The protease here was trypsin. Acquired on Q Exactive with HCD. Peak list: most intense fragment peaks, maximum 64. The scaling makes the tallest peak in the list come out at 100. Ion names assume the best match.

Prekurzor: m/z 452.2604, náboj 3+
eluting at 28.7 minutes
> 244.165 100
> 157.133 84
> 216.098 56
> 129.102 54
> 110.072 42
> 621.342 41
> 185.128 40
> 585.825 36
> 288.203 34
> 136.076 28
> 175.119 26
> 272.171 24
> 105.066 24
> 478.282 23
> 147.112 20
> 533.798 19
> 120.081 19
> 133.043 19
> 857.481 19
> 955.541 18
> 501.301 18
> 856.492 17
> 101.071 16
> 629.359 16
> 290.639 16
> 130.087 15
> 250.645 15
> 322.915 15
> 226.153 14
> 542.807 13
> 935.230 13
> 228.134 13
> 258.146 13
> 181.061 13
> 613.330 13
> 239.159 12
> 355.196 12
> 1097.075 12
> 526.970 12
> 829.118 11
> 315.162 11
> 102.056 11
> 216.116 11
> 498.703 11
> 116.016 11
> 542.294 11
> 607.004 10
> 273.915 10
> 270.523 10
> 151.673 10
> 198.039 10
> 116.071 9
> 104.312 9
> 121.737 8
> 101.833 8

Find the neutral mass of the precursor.
1353.759 Da. Working: subtract the proton mass 1.00728 from the m/z, then multiply by 3.

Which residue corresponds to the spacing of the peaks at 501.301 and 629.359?
The interval measures 128.058 and matches glutamine (Q), residue mass 128.059.

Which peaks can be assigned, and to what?
y1+ = 147.112, y2+ = 244.165, y4+ = 501.301, y5+ = 629.359, y7+ = 856.492, y8+ = 955.541, y8++ = 478.282, y10++ = 585.825, y11++ = 621.342, b2+ = 185.128, y1-H2O+ = 129.102, y1-NH3+ = 130.087, y2-H2O+ = 226.153, y3-H2O+ = 355.196, y9-NH3++ = 533.798, a2+ = 157.133, int SQV = 315.162, imm Q = 101.071, imm E = 102.056

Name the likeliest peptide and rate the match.
LASQVQVQKEPK - 99%

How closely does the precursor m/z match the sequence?
Since the calculated m/z is 452.2611, the error works out to -1.7 ppm.

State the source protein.
Exosome complex component 10 (Exosc10, P56960), residues 726 to 737.

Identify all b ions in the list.
b2.